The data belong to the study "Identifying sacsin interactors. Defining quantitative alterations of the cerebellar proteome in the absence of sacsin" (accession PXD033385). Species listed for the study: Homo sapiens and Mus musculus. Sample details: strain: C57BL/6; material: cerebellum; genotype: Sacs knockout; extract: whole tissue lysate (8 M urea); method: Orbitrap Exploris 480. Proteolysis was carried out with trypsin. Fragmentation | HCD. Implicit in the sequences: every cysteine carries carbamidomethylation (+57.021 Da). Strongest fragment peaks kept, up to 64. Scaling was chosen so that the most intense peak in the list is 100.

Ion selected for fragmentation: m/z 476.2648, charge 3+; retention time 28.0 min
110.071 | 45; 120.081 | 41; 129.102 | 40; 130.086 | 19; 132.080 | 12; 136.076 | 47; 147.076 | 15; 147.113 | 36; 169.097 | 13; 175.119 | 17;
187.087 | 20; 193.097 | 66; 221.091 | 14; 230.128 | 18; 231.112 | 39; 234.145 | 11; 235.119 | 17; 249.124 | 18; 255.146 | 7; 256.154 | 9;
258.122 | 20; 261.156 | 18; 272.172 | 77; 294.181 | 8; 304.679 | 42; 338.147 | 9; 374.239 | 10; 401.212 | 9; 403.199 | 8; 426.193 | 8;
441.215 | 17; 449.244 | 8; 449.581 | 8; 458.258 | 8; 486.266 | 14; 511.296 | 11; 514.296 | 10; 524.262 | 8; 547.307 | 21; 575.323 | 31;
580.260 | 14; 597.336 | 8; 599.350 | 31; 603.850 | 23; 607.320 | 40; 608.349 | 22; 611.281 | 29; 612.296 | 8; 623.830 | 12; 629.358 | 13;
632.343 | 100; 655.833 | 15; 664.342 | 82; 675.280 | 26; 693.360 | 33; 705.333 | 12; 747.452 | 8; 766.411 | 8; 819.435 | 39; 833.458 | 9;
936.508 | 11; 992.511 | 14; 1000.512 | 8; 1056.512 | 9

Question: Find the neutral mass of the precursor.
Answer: 1425.773 Da [(m/z − 1.00728) × 3].

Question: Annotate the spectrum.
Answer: 147.11 is y1; 261.16 is y2; 374.24 is y3; 511.30 is y4; 256.15 is y4++; 608.35 is y5; 304.68 is y5++; 547.31 is y9++; 603.85 is y10++; 221.09 is b2; 819.44 is b7; 129.10 is y1-H2O; 130.09 is y1-NH3; 401.21 is b7-H2O++; 193.10 is a2; 486.27 is int. LTRD; 110.07 is H immonium; 136.08 is Y immonium

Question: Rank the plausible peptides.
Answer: GYLLTRDPHLNK
Match confidence: confident
Next best: none close

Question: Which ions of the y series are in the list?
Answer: y1, y2, y3, y4, y5, y9 and y10.

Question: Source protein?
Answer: NADP-dependent malic enzyme (Me1, P06801, Mus musculus), residues 15 to 26.

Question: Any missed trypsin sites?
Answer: missed=1; after R6.

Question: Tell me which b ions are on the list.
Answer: b2 and b7.